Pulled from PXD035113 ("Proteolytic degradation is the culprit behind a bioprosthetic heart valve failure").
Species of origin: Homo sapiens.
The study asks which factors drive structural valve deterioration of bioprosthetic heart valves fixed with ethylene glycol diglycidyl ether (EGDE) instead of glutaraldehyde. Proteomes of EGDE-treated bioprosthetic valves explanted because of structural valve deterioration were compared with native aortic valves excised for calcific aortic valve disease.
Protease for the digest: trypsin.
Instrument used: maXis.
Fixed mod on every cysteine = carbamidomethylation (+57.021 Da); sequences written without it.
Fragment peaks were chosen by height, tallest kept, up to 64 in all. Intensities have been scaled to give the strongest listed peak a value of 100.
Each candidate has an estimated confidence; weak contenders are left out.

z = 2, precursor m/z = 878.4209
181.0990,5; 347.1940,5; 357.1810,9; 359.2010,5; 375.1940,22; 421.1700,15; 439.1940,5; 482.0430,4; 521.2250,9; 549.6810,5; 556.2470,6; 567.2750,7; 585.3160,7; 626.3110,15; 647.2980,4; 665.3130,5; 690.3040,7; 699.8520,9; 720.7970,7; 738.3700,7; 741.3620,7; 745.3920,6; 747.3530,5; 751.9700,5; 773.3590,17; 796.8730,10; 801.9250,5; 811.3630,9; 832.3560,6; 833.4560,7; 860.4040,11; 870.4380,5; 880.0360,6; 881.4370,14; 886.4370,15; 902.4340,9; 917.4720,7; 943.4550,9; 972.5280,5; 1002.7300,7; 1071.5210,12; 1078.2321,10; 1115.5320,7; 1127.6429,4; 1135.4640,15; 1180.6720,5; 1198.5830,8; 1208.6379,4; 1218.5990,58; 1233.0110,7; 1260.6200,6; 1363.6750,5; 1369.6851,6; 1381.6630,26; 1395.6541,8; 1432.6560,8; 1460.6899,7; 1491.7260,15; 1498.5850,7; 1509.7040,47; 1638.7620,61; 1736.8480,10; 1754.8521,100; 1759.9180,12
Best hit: FSSHVGGTLGQFYQEV (prob. 99%)
Elemental formula: C80H114N20O25
Calculated mass: 1754.8264 Da
Precursor error: +0.5 ppm
Explained intensity: 43%
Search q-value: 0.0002
Protein: Inter-alpha-trypsin inhibitor heavy chain H4 (ITIH4, Q14624)
Position in protein: 867-882
Protein's organism: Homo sapiens
Peptide ends: one end was not made by the enzyme
Fragment assignments:
y(3) 375.1940
y(11) 1198.5830
b(8) 773.3590
b(9) 886.4370
b(10) 943.4550
b(11) 1071.5210
b(12) 1218.5990
b(13) 1381.6630
b(14) 1509.7040
b(15) 1638.7620
y(3)-H2O 357.1810
y(4)-NH3 521.2250
b(14)-H2O 1491.7260
b(15)-NH3^2+ 811.3630
internal-YQE 421.1700